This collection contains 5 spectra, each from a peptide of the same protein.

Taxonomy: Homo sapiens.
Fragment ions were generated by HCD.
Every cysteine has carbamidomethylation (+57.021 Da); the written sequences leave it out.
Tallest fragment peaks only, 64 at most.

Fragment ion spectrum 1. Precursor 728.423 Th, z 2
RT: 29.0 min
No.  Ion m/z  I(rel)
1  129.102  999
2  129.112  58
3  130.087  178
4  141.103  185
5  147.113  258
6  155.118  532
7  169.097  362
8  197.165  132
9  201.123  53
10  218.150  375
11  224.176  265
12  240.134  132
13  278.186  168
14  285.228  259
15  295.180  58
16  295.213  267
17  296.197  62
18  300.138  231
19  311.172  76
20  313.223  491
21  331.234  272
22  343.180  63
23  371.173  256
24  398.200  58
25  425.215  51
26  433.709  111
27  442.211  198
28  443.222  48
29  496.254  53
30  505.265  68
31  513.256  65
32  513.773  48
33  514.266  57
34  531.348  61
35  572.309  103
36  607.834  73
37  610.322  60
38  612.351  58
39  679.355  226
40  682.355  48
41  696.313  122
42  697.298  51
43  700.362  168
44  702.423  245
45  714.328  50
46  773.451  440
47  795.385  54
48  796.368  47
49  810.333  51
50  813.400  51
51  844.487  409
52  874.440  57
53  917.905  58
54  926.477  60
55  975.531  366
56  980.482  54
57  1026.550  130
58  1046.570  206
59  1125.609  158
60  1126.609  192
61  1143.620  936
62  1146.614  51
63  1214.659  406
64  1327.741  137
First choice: KIAPAMAAGNTVIAK (0.99)
Marked peaks: 147.113 y1, 218.150 y2, 331.234 y3, 531.348 y5, 773.451 y8, 844.487 y9, 975.531 y10, 1046.570 y11, 1143.620 y12, 572.309 y12(2+), 1214.659 y13, 607.834 y13(2+), 1327.741 y14, 313.223 b3, 612.351 b6, 1026.550 b11, 513.773 b11(2+), 1125.609 b12, 129.102 y1-H2O, 130.087 y1-NH3, 201.123 y2-NH3, 224.176 b2-H2O, 295.213 b3-H2O, 296.197 b3-NH3, 505.265 b11-NH3(2+), 285.228 a3, 141.103 internal AP-CO, 169.097 internal AP, 240.134 internal APA, 300.138 internal PAM, 371.173 internal APAM, 442.211 internal PAMAA, 1126.609 b12 isotope

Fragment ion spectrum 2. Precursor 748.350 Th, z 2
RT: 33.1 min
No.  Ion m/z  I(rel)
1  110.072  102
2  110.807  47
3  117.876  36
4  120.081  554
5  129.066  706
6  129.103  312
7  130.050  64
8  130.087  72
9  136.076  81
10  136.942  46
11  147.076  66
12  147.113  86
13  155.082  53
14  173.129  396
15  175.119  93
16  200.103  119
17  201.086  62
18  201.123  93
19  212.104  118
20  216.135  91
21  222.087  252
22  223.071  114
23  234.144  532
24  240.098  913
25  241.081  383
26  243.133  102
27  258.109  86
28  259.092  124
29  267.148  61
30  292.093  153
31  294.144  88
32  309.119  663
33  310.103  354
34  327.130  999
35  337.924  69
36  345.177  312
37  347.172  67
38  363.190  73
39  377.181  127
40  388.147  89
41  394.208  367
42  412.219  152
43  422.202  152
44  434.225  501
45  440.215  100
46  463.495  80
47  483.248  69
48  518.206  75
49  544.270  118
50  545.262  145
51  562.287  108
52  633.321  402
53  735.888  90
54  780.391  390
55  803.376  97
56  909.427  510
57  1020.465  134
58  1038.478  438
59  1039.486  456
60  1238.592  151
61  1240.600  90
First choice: EQSLEEFAQAESK (0.99)
Marked peaks: 147.113 y1, 234.144 y2, 363.190 y3, 434.225 y4, 562.287 y5, 633.321 y6, 780.391 y7, 909.427 y8, 1038.478 y9, 1238.592 y11, 258.109 b2, 129.103 y1-H2O, 130.087 y1-NH3, 216.135 y2-H2O, 345.177 y3-H2O, 544.270 y5-H2O, 545.262 y5-NH3, 1020.465 y9-H2O, 240.098 b2-H2O, 241.081 b2-NH3, 327.130 b3-H2O, 440.215 b4-H2O, 173.129 internal SL-CO, 200.103 internal AQ, 201.086 internal AE, 201.123 internal SL, 243.133 internal LE, 259.092 internal EE, 347.172 internal FAQ, 120.081 Imm-F, 1039.486 y9 isotope

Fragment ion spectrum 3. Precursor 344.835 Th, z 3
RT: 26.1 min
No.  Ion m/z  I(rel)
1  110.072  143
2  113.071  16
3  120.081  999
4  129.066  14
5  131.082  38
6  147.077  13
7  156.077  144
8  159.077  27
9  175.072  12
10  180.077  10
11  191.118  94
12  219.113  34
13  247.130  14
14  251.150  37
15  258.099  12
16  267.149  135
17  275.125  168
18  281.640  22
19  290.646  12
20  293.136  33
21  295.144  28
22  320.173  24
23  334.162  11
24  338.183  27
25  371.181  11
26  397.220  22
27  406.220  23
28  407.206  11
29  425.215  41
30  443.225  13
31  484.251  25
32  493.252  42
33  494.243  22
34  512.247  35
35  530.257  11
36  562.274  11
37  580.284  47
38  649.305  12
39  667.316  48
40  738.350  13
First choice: FFASSSLHH (0.99)
Marked peaks: 156.077 y1, 293.136 y2, 406.220 y3, 493.252 y4, 247.130 y4(2+), 580.284 y5, 290.646 y5(2+), 667.316 y6, 334.162 y6(2+), 738.350 y7, 295.144 b2, 275.125 y2-H2O, 562.274 y5-H2O, 281.640 y5-H2O(2+), 649.305 y6-H2O, 267.149 a2, 338.183 a3, 131.082 internal AS-CO, 147.077 internal SS-CO, 159.077 internal AS, 175.072 internal SS, 191.118 internal FA-CO, 219.113 internal FA, 251.150 internal LH, 425.215 internal SSLH, 110.072 Imm-H, 120.081 Imm-F

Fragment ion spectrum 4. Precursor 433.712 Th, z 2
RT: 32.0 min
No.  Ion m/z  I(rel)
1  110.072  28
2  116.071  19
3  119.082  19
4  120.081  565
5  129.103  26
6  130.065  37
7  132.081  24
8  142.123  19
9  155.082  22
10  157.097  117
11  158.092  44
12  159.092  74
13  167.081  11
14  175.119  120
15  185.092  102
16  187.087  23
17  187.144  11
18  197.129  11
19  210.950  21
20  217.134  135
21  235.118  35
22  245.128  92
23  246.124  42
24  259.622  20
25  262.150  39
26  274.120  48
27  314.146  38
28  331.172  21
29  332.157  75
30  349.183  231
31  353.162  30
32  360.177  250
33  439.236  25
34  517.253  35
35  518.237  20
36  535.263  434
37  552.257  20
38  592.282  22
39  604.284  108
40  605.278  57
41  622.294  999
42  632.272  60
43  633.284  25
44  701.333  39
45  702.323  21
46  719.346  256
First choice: FPSWSSR (0.99)
Marked peaks: 175.119 y1, 262.150 y2, 349.183 y3, 535.263 y4, 622.294 y5, 719.346 y6, 360.177 y6(2+), 245.128 b2, 332.157 b3, 518.237 b4, 158.092 y1-NH3, 331.172 y3-H2O, 517.253 y4-H2O, 259.622 y4-NH3(2+), 604.284 y5-H2O, 701.333 y6-H2O, 702.323 y6-NH3, 314.146 b3-H2O, 217.134 a2, 157.097 internal PS-CO, 167.081 internal PS-H2O, 185.092 internal PS, 246.124 internal SW-CO, 274.120 internal SW, 120.081 Imm-F, 159.092 Imm-W

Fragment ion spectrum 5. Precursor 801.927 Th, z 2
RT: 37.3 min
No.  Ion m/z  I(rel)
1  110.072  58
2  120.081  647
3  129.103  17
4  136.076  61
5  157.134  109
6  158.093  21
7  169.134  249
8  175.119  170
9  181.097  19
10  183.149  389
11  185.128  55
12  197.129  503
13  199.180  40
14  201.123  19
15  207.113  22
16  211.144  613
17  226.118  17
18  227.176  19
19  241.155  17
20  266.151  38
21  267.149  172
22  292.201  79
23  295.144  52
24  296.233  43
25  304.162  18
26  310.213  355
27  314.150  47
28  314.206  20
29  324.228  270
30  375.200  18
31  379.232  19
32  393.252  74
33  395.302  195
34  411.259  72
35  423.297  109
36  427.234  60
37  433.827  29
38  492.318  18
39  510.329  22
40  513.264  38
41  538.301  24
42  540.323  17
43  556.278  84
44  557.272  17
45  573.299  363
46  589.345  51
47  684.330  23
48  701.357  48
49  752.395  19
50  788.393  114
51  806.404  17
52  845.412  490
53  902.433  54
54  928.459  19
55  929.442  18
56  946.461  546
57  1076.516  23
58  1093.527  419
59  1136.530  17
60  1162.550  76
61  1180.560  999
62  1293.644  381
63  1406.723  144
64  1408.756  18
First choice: VPLISFTGSQPTAER (0.99)
Marked peaks: 175.119 y1, 304.162 y2, 375.200 y3, 573.299 y5, 701.357 y6, 788.393 y7, 845.412 y8, 946.461 y9, 1093.527 y10, 1180.560 y11, 1293.644 y12, 1406.723 y13, 752.395 y14(2+), 197.129 b2, 310.213 b3, 423.297 b4, 510.329 b5, 158.093 y1-NH3, 556.278 y5-NH3, 684.330 y6-NH3, 1162.550 y11-H2O, 292.201 b3-H2O, 492.318 b5-H2O, 169.134 a2, 395.302 a4, 183.149 internal PL-CO, 199.180 internal LI-CO, 201.123 internal IS, 211.144 internal PL, 226.118 internal QP, 227.176 internal LI, 314.206 internal LIS, 324.228 internal PLI, 411.259 internal PLIS, 120.081 Imm-F

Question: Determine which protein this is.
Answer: 2-aminomuconic semialdehyde dehydrogenase (ALDH8A1, Q9H2A2).

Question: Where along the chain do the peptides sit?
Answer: FPSWSSR (58-64), EQSLEEFAQAESK (81-93), FFASSSLHH (116-124), KIAPAMAAGNTVIAK (164-178), VPLISFTGSQPTAER (224-238).

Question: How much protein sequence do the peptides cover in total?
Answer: Residues covered: 59; residues in the protein: 487; coverage: 12%.